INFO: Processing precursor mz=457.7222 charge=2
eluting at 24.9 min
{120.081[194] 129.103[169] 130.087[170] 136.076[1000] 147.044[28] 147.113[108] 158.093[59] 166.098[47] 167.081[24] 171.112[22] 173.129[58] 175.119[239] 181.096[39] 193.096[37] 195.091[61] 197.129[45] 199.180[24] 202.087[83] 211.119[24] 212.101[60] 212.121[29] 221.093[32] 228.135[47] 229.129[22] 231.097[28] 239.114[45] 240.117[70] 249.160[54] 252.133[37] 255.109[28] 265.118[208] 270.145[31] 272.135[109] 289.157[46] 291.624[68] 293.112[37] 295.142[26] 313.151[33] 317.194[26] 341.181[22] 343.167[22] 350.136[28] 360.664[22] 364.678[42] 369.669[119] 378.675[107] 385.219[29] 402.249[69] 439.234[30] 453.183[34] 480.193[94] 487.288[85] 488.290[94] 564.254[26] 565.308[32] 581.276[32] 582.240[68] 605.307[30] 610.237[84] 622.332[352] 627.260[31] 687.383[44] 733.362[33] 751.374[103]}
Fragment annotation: y1 (175.119); y2 (289.157); y3 (402.249); y4 (565.308); y5 (622.332); y6 (751.374); b2 (293.112); b3 (350.136); y1-NH3 (158.093); y2-NH3 (272.135); y3-NH3 (385.219); y5-NH3 (605.307); y6-H2O (733.362); a2 (265.118); GY-CO internal (193.096); GY internal (221.093); IN internal (228.135); Y immonium (136.076)
Proposed sequence: YEGYINR [99%]
Mass error: +0.5 ppm
Matched intensity: 49%
Order not fixed by the main ion series: none

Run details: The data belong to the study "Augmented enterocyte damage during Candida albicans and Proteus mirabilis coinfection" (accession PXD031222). Species listed for the study: Candida albicans and Proteus mirabilis HI4320. Conditions of this sample: strain: HI4320; medium: KBM cell culture medium; treatment: none (unconditioned medium); time: 5 h. The digesting enzyme was trypsin. Data acquired on Q Exactive HF.